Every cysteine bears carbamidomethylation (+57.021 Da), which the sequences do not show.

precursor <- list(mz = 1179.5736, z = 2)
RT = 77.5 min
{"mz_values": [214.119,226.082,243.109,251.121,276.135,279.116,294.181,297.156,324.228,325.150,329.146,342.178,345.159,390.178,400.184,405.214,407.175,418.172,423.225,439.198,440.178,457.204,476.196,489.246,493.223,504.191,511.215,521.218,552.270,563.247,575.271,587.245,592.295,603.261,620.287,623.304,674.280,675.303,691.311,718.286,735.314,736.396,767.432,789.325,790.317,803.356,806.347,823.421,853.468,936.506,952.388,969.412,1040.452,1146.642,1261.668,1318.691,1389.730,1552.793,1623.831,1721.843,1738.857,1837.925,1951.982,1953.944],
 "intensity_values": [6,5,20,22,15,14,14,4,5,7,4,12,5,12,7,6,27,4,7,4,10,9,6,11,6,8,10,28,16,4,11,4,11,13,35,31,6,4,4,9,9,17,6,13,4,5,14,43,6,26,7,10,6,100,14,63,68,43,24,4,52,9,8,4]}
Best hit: MFQNVDAYAGDPILSLAEEFK 99%
Chemical formula: C107H160N24O34S; Calculated monoisotopic mass: 2357.1249 Da; Error: +3.3 ppm; Intensity explained: 89%; Source protein: Aminotransferase (GPY51_22865, A0A6L9JV36); Species: Photorhabdus laumondii; Observed mass: 2357.133 Da
Annotation:
  1146.642 y10
  1389.730 y13
  1318.691 y12
  1738.857 y16
  1552.793 y14
  823.421 y7
  620.287 b5
  623.304 y5
  521.218 b4
  407.175 b3
  936.506 y8
  1623.831 y15
  251.121 a2
  243.109 int QN
  736.396 y6
  552.270 y4
  276.135 int FQ
  806.347 b7
  279.116 b2
  294.181 y2
  1261.668 y11
  603.261 b5-NH3
  789.325 b7-NH3
  342.178 int QNV
  390.178 int FQN
  489.246 int FQNV
  592.295 a5
  969.412 b8
  1837.925 y17
  457.204 int QNVD
  718.286 b6-NH3
  735.314 b6
  1951.982 y18
  504.191 b4-NH3
  952.388 b8-NH3
  400.184 int NVDA
  423.225 y3
  493.223 a4
  405.214 y3-H2O
  214.119 int NV
  1040.452 b9
  324.228 int PIL
  790.317 b7-NH3 isotope
  329.146 int NVD
  1721.843 y16-NH3

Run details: Sampled organism(s): Photorhabdus laumondii. Digestion: trypsin. Acquisition instrument: Q Exactive.